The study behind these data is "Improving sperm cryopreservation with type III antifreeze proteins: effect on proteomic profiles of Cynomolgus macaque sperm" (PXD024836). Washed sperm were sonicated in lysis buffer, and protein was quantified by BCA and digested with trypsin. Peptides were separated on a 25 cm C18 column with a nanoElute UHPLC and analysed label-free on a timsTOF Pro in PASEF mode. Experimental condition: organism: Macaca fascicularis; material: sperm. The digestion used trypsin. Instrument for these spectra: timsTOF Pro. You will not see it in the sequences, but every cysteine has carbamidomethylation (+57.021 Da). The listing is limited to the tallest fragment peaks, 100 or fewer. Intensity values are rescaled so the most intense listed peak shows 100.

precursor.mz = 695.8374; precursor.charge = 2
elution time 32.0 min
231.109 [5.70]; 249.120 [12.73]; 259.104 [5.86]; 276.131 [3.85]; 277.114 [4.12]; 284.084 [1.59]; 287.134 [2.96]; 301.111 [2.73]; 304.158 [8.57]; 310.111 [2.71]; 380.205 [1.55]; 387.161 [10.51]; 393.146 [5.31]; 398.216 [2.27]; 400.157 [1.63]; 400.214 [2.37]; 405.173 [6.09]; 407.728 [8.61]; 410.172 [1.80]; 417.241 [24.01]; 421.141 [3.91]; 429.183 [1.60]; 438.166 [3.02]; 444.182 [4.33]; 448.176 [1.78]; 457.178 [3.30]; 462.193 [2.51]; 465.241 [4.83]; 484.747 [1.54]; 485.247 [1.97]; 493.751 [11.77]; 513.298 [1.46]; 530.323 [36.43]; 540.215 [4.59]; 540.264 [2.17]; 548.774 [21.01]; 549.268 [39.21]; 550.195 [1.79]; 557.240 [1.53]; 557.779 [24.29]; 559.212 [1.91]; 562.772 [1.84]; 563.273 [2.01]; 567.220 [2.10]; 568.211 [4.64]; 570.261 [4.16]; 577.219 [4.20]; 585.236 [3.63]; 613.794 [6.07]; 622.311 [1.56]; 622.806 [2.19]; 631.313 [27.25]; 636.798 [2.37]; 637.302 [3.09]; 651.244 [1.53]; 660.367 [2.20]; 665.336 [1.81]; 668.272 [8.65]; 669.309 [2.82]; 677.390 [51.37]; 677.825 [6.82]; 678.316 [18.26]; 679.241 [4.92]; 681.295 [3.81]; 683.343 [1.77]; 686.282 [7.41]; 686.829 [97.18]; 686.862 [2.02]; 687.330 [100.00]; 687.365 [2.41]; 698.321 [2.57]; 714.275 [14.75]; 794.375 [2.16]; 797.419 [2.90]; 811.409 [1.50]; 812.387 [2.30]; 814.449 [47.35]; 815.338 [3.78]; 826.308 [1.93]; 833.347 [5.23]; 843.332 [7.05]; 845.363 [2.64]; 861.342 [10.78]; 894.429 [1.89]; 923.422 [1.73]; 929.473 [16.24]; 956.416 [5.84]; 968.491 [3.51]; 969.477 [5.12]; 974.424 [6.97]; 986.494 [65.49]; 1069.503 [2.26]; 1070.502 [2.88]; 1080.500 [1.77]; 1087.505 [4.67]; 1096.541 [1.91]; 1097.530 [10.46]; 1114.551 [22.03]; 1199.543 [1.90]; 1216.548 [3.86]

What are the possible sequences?
EFQGDHFLLER
Conf.: very strong
Lower-ranked matches: none found

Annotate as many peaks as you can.
304.16 (y2), 417.24 (y3), 530.32 (y4), 677.39 (y5), 814.45 (y6), 407.73 (y6^2), 929.47 (y7), 465.24 (y7^2), 986.49 (y8), 493.75 (y8^2), 1114.55 (y9), 557.78 (y9^2), 631.31 (y10^2), 277.11 (b2), 405.17 (b3), 462.19 (b4), 577.22 (b5), 714.28 (b6), 861.34 (b7), 974.42 (b8), 1087.51 (b9), 1216.55 (b10), 287.13 (y2-NH3), 400.21 (y3-NH3), 513.30 (y4-NH3), 660.37 (y5-NH3), 797.42 (y6-NH3), 968.49 (y8-H2O), 484.75 (y8-H2O^2), 1096.54 (y9-H2O), 1097.53 (y9-NH3), 548.77 (y9-H2O^2), 549.27 (y9-NH3^2), 622.31 (y10-H2O^2), 259.10 (b2-H2O), 387.16 (b3-H2O), 444.18 (b4-H2O), 559.21 (b5-H2O), 843.33 (b7-H2O), 956.42 (b8-H2O), 1069.50 (b9-H2O), 249.12 (a2), 686.28 (a6), 833.35 (a7), 686.83 (precursor-H2O^2), 276.13 (int FQ), 301.11 (int QGD), 310.11 (int GDH), 398.22 (int HFL), 400.16 (int DHF), 438.17 (int QGDH), 448.18 (int FQGD), 457.18 (int GDHF), 687.33 (precursor-H2O^2 13C), 1070.50 (b9-H2O 13C)

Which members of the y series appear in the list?
y2, y3, y4, y5, y6, y7, y8, y9 and y10.

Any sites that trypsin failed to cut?
No.